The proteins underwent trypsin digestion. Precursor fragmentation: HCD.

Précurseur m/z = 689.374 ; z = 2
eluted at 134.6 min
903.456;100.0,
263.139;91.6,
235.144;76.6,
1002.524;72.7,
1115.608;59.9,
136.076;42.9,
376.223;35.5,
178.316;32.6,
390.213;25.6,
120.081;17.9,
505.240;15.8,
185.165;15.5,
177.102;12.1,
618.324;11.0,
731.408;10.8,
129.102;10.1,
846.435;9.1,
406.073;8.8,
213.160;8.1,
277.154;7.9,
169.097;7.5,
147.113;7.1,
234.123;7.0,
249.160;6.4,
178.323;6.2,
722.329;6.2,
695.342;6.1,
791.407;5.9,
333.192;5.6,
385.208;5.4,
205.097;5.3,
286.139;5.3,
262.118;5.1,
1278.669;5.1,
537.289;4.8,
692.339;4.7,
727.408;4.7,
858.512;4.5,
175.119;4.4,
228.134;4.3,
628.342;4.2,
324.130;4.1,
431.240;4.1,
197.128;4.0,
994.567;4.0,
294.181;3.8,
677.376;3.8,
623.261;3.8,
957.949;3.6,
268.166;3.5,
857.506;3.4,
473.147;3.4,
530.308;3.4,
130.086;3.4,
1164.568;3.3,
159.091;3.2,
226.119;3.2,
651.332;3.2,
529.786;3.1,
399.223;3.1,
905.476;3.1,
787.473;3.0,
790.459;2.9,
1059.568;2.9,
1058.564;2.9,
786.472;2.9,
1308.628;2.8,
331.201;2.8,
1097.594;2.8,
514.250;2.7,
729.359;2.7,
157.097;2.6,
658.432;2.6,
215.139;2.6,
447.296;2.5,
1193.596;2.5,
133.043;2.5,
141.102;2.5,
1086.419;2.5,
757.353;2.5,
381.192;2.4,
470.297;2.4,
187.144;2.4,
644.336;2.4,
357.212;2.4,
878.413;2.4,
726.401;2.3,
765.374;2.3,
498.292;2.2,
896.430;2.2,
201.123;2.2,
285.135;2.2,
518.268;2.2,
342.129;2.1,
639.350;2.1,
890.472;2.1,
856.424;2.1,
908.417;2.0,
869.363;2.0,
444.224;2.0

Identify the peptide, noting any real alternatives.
{"VYLVGDIIDGWK": 0.99}

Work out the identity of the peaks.
147.113 is y(1); 333.192 is y(2); 390.213 is y(3); 505.240 is y(4); 618.324 is y(5); 731.408 is y(6); 846.435 is y(7); 903.456 is y(8); 1002.524 is y(9); 1115.608 is y(10); 1278.669 is y(11); 263.139 is b(2); 376.223 is b(3); 129.102 is y(1)-H2O; 130.086 is y(1)-NH3; 1097.594 is y(10)-H2O; 235.144 is a(2); 157.097 is int VG; 185.165 is int LV-CO; 213.160 is int LV; 249.160 is int YL-CO; 277.154 is int YL; 286.139 is int GDI; 385.208 is int LVGD; 399.223 is int GDII; 136.076 is imm Y; 159.091 is imm W

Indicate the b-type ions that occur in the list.
b2 and b3.

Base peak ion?
Peak at m/z 903.456, assigned y(8): the last 8 residues (GDIIDGWK), charge 1+.

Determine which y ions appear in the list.
y1, y2, y3, y4, y5, y6, y7, y8, y9, y10 and y11.